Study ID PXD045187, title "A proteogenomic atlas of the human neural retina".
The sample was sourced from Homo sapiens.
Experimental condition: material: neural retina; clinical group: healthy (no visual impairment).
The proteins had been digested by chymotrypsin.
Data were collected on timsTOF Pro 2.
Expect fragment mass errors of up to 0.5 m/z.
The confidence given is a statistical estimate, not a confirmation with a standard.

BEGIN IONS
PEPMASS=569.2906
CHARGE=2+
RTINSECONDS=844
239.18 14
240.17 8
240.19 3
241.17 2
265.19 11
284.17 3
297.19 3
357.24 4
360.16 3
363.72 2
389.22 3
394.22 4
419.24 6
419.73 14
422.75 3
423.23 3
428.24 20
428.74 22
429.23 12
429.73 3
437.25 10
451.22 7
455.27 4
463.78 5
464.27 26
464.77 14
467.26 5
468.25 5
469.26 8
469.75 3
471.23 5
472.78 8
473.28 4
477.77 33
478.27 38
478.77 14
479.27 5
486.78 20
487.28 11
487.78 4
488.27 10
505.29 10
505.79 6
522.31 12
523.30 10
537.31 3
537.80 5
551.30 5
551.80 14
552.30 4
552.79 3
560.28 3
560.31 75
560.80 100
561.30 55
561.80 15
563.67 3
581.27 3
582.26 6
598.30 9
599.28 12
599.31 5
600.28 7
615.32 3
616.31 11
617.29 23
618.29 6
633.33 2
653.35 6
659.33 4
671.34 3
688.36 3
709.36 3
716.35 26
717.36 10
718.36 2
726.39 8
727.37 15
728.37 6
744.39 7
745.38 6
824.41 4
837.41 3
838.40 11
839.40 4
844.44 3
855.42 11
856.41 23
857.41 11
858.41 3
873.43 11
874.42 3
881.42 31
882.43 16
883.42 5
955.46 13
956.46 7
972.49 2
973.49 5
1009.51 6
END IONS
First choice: QKGGNMKEVF (confident)
Modified residues: none; Chemical formula: C49H80N14O15S; Calculated mass: 1136.5648 Da; Mass error: +1.6 ppm; Explained intensity: 33%; Backbone bonds with an ion: 8 of 9; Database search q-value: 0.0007; Protein: Creatine kinase B-type (CKB, P12277); Residues: 241-250; Neutral mass: 1136.567 Da; Residues the ladder does not order: G4-N5
Peak assignments: 560.31: parent-H2O 2+; 881.42: y_8; 856.41: b_8-NH3; 882.43: y_8 isotope; 727.37: b_7-NH3; 239.18: b_2-H2O; 955.46: b_9-NH3; 522.31: y_4; 599.28: b_6-NH3; 873.43: b_8; 857.41: b_8-NH3 isotope; 855.42: b_8-H2O; 616.31: b_6; 265.19: y_2; 505.29: y_4-NH3 or y_9 2+; 598.30: b_6-H2O; 726.39: b_7-H2O; 956.46: b_9-NH3 isotope; 744.39: b_7; 728.37: b_7-NH3 isotope; 653.35: y_5; 1009.51: y_9; 468.25: b_5-NH3; 467.26: b_5-H2O; 824.41: y_7; 394.22: y_3; 874.42: b_8 isotope; 297.19: b_3-NH3; 972.49: b_9